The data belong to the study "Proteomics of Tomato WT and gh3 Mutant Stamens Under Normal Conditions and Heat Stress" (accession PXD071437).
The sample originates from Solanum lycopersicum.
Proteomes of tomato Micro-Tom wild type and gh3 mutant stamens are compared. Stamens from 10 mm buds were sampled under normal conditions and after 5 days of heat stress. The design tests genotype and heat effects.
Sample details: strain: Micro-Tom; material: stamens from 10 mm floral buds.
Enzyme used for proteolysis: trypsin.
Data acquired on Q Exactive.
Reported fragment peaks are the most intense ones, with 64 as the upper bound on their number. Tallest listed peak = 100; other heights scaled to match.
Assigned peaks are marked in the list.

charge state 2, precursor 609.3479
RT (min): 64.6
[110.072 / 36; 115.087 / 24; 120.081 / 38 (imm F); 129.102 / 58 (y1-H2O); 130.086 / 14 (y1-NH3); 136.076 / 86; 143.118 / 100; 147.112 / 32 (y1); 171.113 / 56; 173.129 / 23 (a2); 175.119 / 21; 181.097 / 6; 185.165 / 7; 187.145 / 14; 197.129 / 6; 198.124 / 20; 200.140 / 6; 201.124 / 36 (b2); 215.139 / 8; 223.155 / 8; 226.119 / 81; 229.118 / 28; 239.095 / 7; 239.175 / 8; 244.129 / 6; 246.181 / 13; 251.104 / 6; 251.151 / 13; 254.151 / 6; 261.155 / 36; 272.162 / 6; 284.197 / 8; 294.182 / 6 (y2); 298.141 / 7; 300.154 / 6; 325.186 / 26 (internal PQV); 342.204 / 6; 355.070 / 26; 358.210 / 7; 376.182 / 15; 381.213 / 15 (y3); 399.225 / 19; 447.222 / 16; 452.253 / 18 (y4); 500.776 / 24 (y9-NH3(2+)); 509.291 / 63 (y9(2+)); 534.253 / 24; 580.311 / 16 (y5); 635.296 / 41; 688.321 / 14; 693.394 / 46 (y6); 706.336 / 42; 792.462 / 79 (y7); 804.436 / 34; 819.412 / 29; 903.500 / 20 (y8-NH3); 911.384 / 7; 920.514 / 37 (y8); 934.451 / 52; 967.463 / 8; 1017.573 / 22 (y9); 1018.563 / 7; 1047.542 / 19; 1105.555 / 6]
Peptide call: LSPQVLQASFK [99%]
Calculated monoisotopic mass: 1216.6816 Da
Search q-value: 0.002
Protein: Cupin type-1 domain-containing protein (LOC101264181, A0A3Q7JQU3)
Protein positions: 322-332
Species: Solanum lycopersicum
Measured neutral mass: 1216.681 Da
Peptide ends: one end was not made by the enzyme